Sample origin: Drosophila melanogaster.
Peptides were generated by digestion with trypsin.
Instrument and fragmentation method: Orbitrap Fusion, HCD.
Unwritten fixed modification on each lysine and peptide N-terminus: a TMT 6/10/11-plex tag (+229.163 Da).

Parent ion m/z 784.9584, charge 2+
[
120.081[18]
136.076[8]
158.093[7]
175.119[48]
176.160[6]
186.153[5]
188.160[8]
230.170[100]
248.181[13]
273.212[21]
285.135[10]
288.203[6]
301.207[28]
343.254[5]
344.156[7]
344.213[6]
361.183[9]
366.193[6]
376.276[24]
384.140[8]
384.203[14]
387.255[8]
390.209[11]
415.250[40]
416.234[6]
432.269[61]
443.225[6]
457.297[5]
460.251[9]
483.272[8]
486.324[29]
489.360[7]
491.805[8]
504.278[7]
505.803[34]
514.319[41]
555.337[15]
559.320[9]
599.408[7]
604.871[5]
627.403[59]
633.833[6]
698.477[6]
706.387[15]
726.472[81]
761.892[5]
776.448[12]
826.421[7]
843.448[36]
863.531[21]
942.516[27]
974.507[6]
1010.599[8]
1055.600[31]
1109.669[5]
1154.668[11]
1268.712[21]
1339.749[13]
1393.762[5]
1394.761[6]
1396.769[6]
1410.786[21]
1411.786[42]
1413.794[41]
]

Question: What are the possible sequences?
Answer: ANVLVHFVVGER (confident)

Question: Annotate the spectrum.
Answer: imm. F = 120.081 | y1-NH3 = 158.093 | y1 = 175.119 | intact tag = 230.170 | a1 = 273.212 | HF internal = 285.135 | b1 = 301.207 | y3-NH3 = 344.156 | y3 = 361.183 | VHF internal = 384.203 | a2 = 387.255 | b2 = 415.250 | b6++ = 432.269 | y4-NH3 = 443.225 | y4 = 460.251 | VHFV internal = 483.272 | a3 = 486.324 | b7++ = 505.803 | b3 = 514.319 | b8++ = 555.337 | y5 = 559.320 | a4 = 599.408 | b9++ = 604.871 | b4 = 627.403 | a5 = 698.477 | y6 = 706.387 | b5 = 726.472 | p-NH3++ = 776.448 | y7-NH3 = 826.421 | y7 = 843.448 | b6 = 863.531 | y8 = 942.516 | b7 = 1010.599 | y9 = 1055.600 | b8 = 1109.669 | y10 = 1154.668 | y11 = 1268.712

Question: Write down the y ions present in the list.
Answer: y1, y3, y4, y5, y6, y7, y8, y9, y10 and y11.